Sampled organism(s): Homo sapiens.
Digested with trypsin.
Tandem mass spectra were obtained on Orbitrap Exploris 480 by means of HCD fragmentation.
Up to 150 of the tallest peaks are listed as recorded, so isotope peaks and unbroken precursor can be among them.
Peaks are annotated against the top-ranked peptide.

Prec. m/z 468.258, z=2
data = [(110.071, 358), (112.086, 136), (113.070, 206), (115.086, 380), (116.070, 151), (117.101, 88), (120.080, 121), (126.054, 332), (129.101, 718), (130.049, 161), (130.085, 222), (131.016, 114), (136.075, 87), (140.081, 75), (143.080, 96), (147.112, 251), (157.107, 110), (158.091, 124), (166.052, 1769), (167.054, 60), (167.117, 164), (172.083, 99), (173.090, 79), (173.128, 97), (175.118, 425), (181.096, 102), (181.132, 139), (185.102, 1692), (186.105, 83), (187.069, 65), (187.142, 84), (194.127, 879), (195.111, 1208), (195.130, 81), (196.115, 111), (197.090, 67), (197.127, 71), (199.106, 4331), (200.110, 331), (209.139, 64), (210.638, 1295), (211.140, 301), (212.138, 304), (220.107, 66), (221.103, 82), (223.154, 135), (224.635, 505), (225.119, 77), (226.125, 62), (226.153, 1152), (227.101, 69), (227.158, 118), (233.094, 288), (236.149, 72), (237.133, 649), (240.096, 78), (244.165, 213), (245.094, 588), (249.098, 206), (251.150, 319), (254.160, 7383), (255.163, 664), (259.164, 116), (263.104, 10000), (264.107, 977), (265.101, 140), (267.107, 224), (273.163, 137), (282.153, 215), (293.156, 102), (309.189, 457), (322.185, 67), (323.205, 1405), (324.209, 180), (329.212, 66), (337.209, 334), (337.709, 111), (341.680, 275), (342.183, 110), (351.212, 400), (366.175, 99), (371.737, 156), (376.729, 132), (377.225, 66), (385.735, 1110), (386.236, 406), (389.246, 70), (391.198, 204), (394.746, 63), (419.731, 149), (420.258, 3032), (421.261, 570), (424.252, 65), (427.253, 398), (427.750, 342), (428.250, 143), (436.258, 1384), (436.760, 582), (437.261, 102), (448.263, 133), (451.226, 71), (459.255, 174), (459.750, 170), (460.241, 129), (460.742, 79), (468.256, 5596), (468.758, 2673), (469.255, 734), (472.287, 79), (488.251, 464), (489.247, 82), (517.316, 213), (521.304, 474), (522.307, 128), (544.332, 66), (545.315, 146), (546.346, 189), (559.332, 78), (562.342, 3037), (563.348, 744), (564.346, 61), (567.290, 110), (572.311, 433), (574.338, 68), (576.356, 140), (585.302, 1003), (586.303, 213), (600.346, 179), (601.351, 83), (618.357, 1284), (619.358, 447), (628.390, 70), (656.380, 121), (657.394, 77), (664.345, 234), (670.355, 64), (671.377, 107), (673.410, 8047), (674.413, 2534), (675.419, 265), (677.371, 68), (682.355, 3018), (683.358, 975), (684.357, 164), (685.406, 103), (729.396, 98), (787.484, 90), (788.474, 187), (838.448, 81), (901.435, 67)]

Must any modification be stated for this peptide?
Yes, oxidation on M8.

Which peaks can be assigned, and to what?
- 166.052: y1 +M[+15.9949]
- 263.104: y2 +P
- 391.198: y3 +K
- 488.251: y4 +P
- 585.302: y5 +P
- 293.156: y5++
- 682.355: y6 +P
- 341.680: y6++
- 838.448: y7 +R
- 419.731: y7++
- 254.160: b2 +PR
- 351.212: b3 +P
- 448.263: b4 +P
- 224.635: b4++
- 545.315: b5 +P
- 273.163: b5++
- 673.410: b6 +K
- 337.209: b6++
- 385.735: b7++ +P
- 199.106: y2-CH4SO
- 245.094: y2-H2O
- 424.252: y4-CH4SO
- 521.304: y5-CH4SO
- 618.357: y6-CH4SO
- 236.149: b2-H2O
- 237.133: b2-NH3
- 656.380: b6-NH3
- 376.729: b7-H2O++
- 377.225: b7-NH3++
- 436.258: prec-CH4SO++
- 459.255: prec-H2O++
- 468.256: prec++
- 167.117: internal PP-CO
- 195.111: internal PP
- 226.153: internal PK
- 323.205: internal PPK
- 420.258: internal PPPK
- 112.086: R-NH3 immonium
- 167.054: y1 iso1
- 196.115: internal PP iso1
- 200.110: y2-CH4SO iso1
- 227.158: internal PK iso1
- 255.163: b2 iso1
- 264.107: y2 iso1
- 324.209: internal PPK iso1
- 337.709: b6++ iso1
- 342.183: y6++ iso1
- 386.236: b7++ iso1
- 421.261: internal PPPK iso1
- 436.760: prec-CH4SO++ iso1
- 437.261: prec-CH4SO++ iso2
- 468.758: prec++ iso1
- 469.255: prec++ iso2
- 522.307: y5-CH4SO iso1
- 586.303: y5 iso1
- 619.358: y6-CH4SO iso1
- 674.413: b6 iso1
- 675.419: b6 iso2
- 683.358: y6 iso1
- 684.357: y6 iso2

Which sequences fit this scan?
PRPPPKPM[+15.9949]
Confidence: 0.99
Other contenders: none close